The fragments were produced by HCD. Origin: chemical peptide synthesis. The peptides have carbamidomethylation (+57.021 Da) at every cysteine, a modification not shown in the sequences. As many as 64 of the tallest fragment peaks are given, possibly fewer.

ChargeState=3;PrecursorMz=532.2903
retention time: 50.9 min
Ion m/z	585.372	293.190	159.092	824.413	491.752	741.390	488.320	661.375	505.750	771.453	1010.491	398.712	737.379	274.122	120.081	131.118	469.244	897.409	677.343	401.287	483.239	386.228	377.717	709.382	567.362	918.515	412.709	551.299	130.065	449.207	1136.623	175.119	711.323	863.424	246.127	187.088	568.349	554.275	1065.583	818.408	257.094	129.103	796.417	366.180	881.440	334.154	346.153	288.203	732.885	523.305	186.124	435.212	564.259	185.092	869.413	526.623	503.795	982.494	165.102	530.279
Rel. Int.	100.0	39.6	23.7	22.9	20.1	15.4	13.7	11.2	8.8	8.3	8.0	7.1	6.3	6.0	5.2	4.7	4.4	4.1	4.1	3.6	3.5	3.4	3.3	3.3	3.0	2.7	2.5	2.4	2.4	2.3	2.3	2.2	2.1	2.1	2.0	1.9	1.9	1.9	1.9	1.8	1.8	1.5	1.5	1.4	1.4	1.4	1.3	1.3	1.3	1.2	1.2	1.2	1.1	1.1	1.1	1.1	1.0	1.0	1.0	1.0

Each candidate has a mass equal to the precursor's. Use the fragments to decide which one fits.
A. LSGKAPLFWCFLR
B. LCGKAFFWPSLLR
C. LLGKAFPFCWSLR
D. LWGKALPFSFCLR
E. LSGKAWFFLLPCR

B (LCGKAFFWPSLLR).

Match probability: 99%
Peak assignments: 120.081 -> imm. F | 159.092 -> imm. W | 175.119 -> y1 | 185.092 -> internal PS | 186.124 -> internal GK | 246.127 -> a2 | 274.122 -> b2 | 288.203 -> y2 | 293.190 -> y5 2+ | 334.154 -> internal FW | 346.153 -> internal CGK | 366.180 -> internal AFF | 377.717 -> y6-NH3 2+ | 386.228 -> y6 2+ | 401.287 -> y3 | 412.709 -> b7 2+ | 488.320 -> y4 | 505.750 -> b8 2+ | 530.279 -> b5 | 554.275 -> b9 2+ | 567.362 -> y5-H2O | 568.349 -> y5-NH3 | 585.372 -> y5 | 661.375 -> y11 2+ | 677.343 -> b6 | 741.390 -> y12 2+ | 771.453 -> y6 | 796.417 -> a7 | 824.413 -> b7 | 918.515 -> y7 | 982.494 -> a8 | 1010.491 -> b8 | 1065.583 -> y8 | 1136.623 -> y9